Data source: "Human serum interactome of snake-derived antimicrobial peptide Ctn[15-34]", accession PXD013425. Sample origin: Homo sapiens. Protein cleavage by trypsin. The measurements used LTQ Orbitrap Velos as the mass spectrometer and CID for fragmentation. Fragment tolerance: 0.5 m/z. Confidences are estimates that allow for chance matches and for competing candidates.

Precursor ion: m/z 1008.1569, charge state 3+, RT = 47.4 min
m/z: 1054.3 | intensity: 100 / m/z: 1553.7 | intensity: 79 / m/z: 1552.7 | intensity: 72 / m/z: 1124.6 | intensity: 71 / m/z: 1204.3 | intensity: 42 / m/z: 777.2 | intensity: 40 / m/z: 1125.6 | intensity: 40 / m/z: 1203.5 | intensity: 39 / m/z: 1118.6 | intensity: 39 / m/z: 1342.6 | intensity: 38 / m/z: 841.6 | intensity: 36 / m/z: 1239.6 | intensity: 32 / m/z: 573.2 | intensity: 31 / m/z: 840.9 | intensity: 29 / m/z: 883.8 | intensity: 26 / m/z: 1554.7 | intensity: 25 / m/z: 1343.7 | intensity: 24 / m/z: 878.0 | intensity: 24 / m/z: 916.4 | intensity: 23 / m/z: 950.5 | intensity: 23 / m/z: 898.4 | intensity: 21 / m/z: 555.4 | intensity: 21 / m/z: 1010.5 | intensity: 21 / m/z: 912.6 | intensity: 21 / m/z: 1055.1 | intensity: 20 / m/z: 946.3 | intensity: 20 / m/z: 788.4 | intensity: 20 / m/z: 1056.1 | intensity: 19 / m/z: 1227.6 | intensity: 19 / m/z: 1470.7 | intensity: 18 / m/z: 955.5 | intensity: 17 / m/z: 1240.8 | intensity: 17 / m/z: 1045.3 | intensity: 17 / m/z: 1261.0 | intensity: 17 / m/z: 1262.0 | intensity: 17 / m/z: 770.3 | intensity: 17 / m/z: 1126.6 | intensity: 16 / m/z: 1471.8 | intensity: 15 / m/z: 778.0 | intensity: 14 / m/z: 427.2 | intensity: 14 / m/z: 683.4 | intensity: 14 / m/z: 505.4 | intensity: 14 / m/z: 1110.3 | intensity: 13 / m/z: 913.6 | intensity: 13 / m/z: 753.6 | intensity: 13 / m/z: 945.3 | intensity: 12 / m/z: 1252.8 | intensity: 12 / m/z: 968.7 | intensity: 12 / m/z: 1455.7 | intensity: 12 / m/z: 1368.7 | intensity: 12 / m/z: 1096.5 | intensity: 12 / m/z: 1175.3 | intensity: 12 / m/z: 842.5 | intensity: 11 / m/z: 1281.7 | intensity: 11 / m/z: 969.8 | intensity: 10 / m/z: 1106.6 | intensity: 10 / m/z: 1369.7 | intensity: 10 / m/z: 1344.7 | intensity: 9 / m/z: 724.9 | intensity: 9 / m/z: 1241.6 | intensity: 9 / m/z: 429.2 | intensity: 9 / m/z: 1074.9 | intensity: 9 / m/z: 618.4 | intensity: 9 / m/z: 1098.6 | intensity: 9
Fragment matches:
ion	m/z
y5	573.2
y8 +PLE	912.6
y9++ +P	505.4
y10 +S(fo)	1124.6
y11 +D	1239.6
y12 +E	1368.7
y13 +S	1455.7
y14 +P	1552.7
y14++	777.2
y17++ +IDK	955.5
y19++ +PT	1054.3
y22++ +GLK	1203.5
b8	788.4
b9 +K	916.4
b12 +PTI	1227.6
b13 +D	1342.6
b14 +K	1470.7
y10-H2O	1106.6
b8-H2O	770.3
b11-H2O	1096.5
y15++ or y23+++	840.9
y16++ or b9-H2O	898.4
y8 isotope	913.6
y10 isotope	1125.6
b13 isotope	1343.7
y12 isotope	1369.7
b14 isotope	1471.8
y14 isotope	1553.7
Proposed peptide: GMADQDGLKPTIDKPSEDS(fo)PPLEMLGPR (probable)
Elemental formula: C128H208N34O46S2
From protein: Inter-alpha-trypsin inhibitor heavy chain H1 (ITIH1, P19827)
Protein's organism: Homo sapiens
Observed mass: 3021.449 Da
Residues the ladder does not order: G1-D6, G7-L8, P10-T11, P21-E23, M24-R28